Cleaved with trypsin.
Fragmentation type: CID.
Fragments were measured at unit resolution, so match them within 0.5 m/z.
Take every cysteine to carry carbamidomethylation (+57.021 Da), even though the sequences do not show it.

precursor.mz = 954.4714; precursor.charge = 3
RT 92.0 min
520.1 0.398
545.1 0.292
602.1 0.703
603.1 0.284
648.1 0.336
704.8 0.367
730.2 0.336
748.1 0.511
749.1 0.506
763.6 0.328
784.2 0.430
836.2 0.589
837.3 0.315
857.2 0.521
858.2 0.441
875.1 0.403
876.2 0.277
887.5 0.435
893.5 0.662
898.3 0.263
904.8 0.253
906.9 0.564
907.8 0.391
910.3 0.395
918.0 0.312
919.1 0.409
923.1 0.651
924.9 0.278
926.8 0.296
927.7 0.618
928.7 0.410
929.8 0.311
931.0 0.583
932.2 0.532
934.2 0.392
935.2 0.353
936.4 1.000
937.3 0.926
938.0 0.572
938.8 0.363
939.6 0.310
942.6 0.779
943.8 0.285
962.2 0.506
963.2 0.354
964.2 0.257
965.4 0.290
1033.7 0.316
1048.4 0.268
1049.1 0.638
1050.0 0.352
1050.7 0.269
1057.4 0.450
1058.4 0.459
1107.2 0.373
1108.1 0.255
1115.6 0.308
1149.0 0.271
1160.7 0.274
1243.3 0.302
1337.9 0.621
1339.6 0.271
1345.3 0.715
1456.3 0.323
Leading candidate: ASEM(ox)LTVIEGTLYAAFVSSNLQDGSNK (prob. 90%)
Modified residues: oxidation on M4
Molecular formula: C123H197N31O45S
Calculated monoisotopic mass: 2860.3801 Da
Precursor mass error: +4.3 ppm
Bond coverage: 8 of 26
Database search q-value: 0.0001
Precursor neutral mass: 2860.392 Da
Residues whose order the peaks leave open: A1-V7, I8-E9, G10-V17, D23-K27
Fragment ions: 520.1 [y5] | 648.1 [y6] | 748.1 [b7 or b14 2+] | 857.2 [y16 2+ or b16 2+] | 875.1 [y8] | 876.2 [y8 isotope] | 906.9 [b17 2+] | 936.4 [y18 2+] | 962.2 [y9] | 963.2 [y9 isotope] | 1048.4 [y20-H2O 2+] | 1049.1 [y10] | 1050.0 [y10 isotope] | 1050.7 [b20 2+] | 1057.4 [y20 2+] | 1107.2 [y21 2+ or b21 2+] | 1149.0 [y22-NH3 2+ or y22-H2O 2+]